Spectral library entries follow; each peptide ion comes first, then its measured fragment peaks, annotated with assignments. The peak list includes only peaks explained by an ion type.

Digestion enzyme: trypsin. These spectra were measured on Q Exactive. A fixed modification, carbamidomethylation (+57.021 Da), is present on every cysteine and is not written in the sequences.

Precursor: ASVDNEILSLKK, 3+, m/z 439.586
102.06 153 imm E
129.10 999 y1-H2O
130.09 132 y1-NH3
131.08 630 a2
141.07 51 b2-H2O
147.11 255 y1
159.08 427 b2
159.11 914 int(SV-CO)
169.10 122 int(SV-H2O)
173.13 59 int(LS-CO)
187.11 300 int(SV)
201.12 63 int(LS)
202.08 40 int(DN-CO)
215.10 129 int(VD)
215.14 129 int(EI-CO)
216.10 56 int(NE-CO)
226.08 54 int(NE-H2O)
230.08 178 int(DN)
240.13 91 b3-H2O
242.19 158 int(LK)
243.13 45 int(EI)
244.09 136 int(NE)
257.20 65 y2-H2O
275.21 275 y2
296.20 83 int(ILS-H2O)
302.13 36 int(SVD)
314.21 47 int(ILS)
329.15 56 int(VDN)
329.22 36 int(SLK)
357.18 60 int(NEI)
359.12 225 int(DNE)
388.29 112 y3
458.19 52 int(VDNE)
472.20 77 int(DNEI)
475.32 412 y4
570.40 46 y5-H2O
588.41 563 y5
598.25 41 b6-H2O
616.26 62 b6
701.49 260 y6
812.53 39 y7-H2O
830.54 105 y7
944.58 110 y8
1042.58 56 y9-NH3
1059.60 260 y9
Confidence: secure, 99%

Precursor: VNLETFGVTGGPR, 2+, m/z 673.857
102.06 110 imm E
120.08 668 imm F
159.08 98 int(TG)
175.12 532 y1
186.12 100 a2
197.09 90 b2-NH3
200.14 98 int(NL-CO)
201.12 99 int(VT)
214.12 999 b2
215.14 54 int(LE-CO)
221.13 203 int(TF-CO)
228.13 91 int(NL)
231.11 54 int(TF-H2O)
243.13 172 int(LE)
249.12 95 int(TF)
327.20 192 b3
357.18 69 int(NLE)
386.21 58 y4
487.26 98 y5
643.35 382 y7
790.42 294 y8
891.47 599 y9
1020.51 331 y10
1133.59 205 y11
Confidence: secure, 99%

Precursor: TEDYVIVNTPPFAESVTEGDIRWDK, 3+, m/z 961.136
199.11 46 int(TP)
201.12 63 int(VT)
203.10 252 a2
213.16 243 int(VI)
214.12 79 int(VN)
216.10 97 y3-NH3++
231.10 367 b2
245.08 49 int(ED)
251.10 162 int(DY-CO)
279.10 217 int(DY)
315.17 44 int(VNT)
327.20 90 int(IVN)
346.12 999 b3
378.17 229 int(DYV)
408.14 62 int(EDY)
428.25 48 int(IVNT)
481.19 500 a4
491.18 177 b4-H2O
491.25 74 int(DYVI)
507.21 75 int(EDYV)
509.19 381 b4
542.26 74 int(PPFAE)
580.26 70 a5
590.25 196 b5-H2O
608.26 311 b5
703.33 53 b6-H2O
717.40 452 y5
721.34 74 b6
889.45 78 y7
923.95 341 y16++
974.47 47 y17++
1018.49 53 y8
1119.54 183 y9
1305.64 163 y11
1434.68 176 y12
1505.72 180 y13
1749.84 161 y15
1846.89 215 y16
1847.90 341 y16 isotope
Confidence: secure, 99%